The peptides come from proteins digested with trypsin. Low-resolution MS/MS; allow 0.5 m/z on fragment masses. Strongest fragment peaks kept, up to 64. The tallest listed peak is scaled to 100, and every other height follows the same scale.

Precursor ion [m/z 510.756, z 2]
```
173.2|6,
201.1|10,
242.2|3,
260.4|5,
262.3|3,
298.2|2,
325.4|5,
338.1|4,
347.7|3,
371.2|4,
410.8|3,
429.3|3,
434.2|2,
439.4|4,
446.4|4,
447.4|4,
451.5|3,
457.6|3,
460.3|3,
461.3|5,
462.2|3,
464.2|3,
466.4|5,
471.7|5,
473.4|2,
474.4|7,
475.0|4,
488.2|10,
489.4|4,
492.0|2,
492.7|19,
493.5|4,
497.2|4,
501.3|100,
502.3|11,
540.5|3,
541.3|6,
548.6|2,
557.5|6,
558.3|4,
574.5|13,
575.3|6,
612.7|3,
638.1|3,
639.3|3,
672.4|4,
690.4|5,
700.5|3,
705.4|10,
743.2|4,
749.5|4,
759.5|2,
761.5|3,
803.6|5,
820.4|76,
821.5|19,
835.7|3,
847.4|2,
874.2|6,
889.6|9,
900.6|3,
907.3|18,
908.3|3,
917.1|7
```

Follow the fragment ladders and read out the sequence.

From precursor m/z 510.756 and charge 2+, the neutral mass comes to 1019.497 Da.

In the y series, reading runs from the C-terminus and begins at water plus a proton (19.018):
y2 260.4: +241.4 = a gap consistent with K/Q + L/I
y(n) 446.4: +186.0 = a gap consistent with W, or A + D, or E + G, or S + V
y(n) 574.5: +128.1 = K/Q
y(n) 705.4: +130.9 = M
y(n) 820.4: +115.0 = D
y(n) 907.3: +86.9 = S
Interval from the last y ion to the full peptide (MH+): 113.2 = L/I

b series read N-terminus first; origin at a proton (1.007):
b2 201.1: +200.1 = a gap consistent with A + E, or L/I + S, or T + V
b(n) 690.4: +489.3 = a stretch that the mass alone does not identify
b(n) 761.5: +71.1 = A
The gap from the last b ion to the whole peptide (MH+, less water) is 241.0, which corresponds to a gap consistent with K/Q + L/I

Given the precursor mass, the b ion at 690.4 and the y ion at 446.4 break bonds that are 115.3 apart: D

Together the steps give LSDM(K/Q)DA<241.4>, with each open stretch written as its mass. Mass does not tell L from I, so L stands for either.

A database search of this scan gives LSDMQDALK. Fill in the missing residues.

241.4: LK, 241.179 by calculation
Its calculated mass is 1019.496 Da, and the precursor gives 1019.497.

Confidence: 99%
What each peak is:
173.2  a2
201.1  b2
242.2  y2-H2O
260.4  y2
298.2  b3-H2O
446.4  y4
501.3  precursor-H2O^2
558.3  b5-NH3
574.5  y5
672.4  b6-H2O
690.4  b6
705.4  y6
761.5  b7
820.4  y7
821.5  y7 iso1
907.3  y8
908.3  y8 iso1